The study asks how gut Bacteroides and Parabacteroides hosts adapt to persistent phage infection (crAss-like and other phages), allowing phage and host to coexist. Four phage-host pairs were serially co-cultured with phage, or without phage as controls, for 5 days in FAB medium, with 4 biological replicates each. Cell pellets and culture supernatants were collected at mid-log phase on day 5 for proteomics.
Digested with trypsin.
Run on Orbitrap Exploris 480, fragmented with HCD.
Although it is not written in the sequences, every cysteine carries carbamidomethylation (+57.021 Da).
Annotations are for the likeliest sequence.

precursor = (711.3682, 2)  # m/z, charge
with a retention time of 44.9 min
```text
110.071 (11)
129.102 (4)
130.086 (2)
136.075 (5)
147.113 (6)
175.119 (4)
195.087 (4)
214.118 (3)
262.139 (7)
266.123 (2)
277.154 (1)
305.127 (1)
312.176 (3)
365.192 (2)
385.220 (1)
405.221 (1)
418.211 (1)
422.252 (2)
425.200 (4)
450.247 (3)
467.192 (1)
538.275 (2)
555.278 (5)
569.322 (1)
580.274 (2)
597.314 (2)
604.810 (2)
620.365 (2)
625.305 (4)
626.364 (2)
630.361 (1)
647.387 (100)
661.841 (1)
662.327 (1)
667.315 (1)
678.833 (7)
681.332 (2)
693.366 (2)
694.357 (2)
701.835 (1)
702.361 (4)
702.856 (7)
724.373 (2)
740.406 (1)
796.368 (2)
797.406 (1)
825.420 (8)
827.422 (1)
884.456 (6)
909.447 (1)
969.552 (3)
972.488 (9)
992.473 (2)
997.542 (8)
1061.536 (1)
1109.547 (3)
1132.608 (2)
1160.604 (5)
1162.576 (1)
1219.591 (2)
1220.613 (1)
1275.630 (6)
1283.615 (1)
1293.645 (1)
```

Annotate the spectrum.
* 997.542 = b9
* 702.856 = precursor-NH3²⁺
* 262.139 = y2
* 1275.630 = b11
* 884.456 = b8
* 147.113 = y1
* 1160.604 = b10
* 136.075 = Imm-Y
* 129.102 = y1-H2O
* 425.200 = y3
* 702.361 = precursor-H2O²⁺
* 969.552 = a9
* 130.086 = y1-NH3
* 1132.608 = a10
* 626.364 = b5
* 740.406 = b6
* 827.422 = b7
* 385.220 = b3
* 405.221 = b7-H2O²⁺

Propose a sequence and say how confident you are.
RVELQNSGLYDK
Estimated confidence: 0.90
Apparently also in the isolation window: VNVHFTVSPEHR (2+), giving y1 175.119, b2 214.118, y2 312.176, b4 450.247, y4 538.275, b5 597.314, y5 625.305, y6 724.373, y7 825.420, y8 972.488, y9 1109.547